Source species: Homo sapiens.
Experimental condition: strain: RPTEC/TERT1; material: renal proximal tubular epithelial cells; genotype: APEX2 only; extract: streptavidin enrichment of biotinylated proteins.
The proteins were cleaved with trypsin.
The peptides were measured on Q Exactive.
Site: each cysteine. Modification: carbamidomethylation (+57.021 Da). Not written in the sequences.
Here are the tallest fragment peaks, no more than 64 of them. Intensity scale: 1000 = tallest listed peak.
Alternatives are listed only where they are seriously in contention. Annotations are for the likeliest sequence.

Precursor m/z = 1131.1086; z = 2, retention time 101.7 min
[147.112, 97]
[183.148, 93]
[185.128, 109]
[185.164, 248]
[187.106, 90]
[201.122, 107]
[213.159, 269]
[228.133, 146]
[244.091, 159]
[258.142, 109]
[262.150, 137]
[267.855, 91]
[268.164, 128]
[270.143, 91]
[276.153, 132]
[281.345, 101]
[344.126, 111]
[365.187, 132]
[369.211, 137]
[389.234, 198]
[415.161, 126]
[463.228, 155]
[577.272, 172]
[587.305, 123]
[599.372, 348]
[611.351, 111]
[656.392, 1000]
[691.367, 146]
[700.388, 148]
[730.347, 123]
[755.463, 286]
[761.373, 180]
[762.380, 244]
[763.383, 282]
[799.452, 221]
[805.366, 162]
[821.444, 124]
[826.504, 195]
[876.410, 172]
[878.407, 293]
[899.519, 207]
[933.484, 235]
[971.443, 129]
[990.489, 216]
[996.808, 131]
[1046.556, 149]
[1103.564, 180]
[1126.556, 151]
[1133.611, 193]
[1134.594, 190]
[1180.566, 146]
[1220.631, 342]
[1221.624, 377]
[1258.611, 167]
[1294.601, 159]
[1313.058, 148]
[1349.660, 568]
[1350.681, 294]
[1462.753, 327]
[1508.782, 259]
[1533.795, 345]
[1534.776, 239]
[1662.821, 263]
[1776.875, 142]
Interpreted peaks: 147.112 [y1], 276.153 [y2], 389.234 [y3], 656.392 [y6], 755.463 [y7], 826.504 [y8], 1133.611 [y10], 1220.631 [y11], 1349.660 [y12], 1462.753 [y13], 1533.795 [y14], 213.159 [b2], 599.372 [b6], 799.452 [b8], 1662.821 [b16], 258.142 [y2-H2O], 185.164 [a2], 228.133 [int AVG], 268.164 [int GPI]
Call: LVVSSLEALESCFAVGPIIEK
Reliability: confident, 99%
Other possibilities: n/a
Theoretical neutral mass: 2260.2025 Da
Precursor mass error: +0.1 ppm
Matched intensity: 42%
Bonds covered: 14 of 20
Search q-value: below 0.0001
Neutral mass: 2260.203 Da
Order taken from the database: L1-V2, V3-L6, C12-F13, P17-I18